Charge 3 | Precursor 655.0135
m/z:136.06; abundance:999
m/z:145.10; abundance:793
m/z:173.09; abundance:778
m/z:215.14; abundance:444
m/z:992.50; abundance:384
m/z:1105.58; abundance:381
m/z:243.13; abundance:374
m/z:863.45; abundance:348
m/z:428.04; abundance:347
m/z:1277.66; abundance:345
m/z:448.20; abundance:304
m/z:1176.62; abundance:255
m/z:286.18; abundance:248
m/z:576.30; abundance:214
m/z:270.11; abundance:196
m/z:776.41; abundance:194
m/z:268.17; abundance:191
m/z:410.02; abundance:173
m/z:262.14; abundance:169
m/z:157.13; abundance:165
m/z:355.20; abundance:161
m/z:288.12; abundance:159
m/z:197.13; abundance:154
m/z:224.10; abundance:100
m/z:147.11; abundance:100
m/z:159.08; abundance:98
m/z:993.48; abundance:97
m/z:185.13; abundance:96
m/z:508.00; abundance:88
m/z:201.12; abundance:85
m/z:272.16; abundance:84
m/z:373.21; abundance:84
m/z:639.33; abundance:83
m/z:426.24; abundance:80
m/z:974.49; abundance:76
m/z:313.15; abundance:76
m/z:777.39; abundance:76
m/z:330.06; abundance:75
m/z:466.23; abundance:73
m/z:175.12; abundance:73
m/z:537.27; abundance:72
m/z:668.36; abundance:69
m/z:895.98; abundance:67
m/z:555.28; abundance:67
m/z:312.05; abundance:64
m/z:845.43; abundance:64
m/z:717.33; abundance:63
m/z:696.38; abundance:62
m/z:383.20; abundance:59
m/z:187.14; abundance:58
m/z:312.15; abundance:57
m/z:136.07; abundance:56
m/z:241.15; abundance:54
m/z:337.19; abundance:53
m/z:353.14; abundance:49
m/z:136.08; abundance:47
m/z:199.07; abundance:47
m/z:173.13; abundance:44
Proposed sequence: TAIESALTALESSLKGEDK [99%]
Modified residues: none
Molecular formula: C83H143N21O33
Precursor mass error: +1.5 ppm
Backbone bonds with an ion: 12 of 18
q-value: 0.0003
Taxon: Klebsiella pneumoniae
Measured neutral mass: 1962.019 Da
Fragment ions:
147.11,y1
262.14,y2
448.20,y4
576.30,y5
776.41,y7
863.45,y8
992.50,y9
1105.58,y10
1176.62,y11
1277.66,y12
639.33,y12++
895.98,y17++
173.09,b2
286.18,b3
845.43,y8-H2O
268.17,b3-H2O
555.28,b6-H2O
668.36,b7-H2O
145.10,a2
157.13,internal-AI-CO
159.08,internal-SA
173.13,internal-SL-CO
185.13,internal-AI
187.14,internal-LT-CO
197.13,internal-LT-H2O
201.12,internal-SL
215.14,internal-LT
243.13,internal-IE
270.11,internal-ESA-H2O
272.16,internal-SAL
288.12,internal-ESA
373.21,internal-SALT

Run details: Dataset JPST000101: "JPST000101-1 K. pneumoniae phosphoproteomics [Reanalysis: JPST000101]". Biological source: Klebsiella pneumoniae. Conditions of this sample: extract: phosphopeptide enrichment. Peptides were produced with trypsin as the protease. Acquisition was done on TripleTOF 5600.